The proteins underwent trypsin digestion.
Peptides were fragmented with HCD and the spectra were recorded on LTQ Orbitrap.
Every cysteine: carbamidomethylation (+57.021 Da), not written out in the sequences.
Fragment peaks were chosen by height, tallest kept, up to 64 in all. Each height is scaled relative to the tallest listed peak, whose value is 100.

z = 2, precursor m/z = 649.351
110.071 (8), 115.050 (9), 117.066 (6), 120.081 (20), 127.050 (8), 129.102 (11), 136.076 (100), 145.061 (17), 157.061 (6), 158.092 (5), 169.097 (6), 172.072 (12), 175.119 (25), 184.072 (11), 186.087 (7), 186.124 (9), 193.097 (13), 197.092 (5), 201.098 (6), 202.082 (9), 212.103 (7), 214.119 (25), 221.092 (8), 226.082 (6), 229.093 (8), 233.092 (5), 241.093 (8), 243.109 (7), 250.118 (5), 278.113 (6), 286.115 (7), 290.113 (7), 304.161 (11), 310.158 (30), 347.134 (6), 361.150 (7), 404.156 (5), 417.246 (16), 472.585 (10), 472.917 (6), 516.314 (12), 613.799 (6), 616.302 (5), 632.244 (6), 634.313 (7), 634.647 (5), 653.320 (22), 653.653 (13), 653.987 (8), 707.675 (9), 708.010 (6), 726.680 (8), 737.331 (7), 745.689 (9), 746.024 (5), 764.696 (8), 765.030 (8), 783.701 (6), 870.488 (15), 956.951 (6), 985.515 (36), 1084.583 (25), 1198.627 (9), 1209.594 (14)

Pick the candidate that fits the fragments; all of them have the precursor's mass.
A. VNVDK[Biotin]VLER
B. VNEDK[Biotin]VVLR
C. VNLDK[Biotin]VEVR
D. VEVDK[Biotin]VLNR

A
Matched b and y ions: 9 for A, 4 for B, 4 for C and 2 for D.

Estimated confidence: probable
Ion assignments: 158.092 [y1-NH3], 175.119 [y1], 186.124 [a2], 197.092 [b2-NH3], 214.119 [b2], 304.161 [y2], 417.246 [y3], 516.314 [y4], 870.488 [y5], 985.515 [y6], 1084.583 [y7], 1198.627 [y8]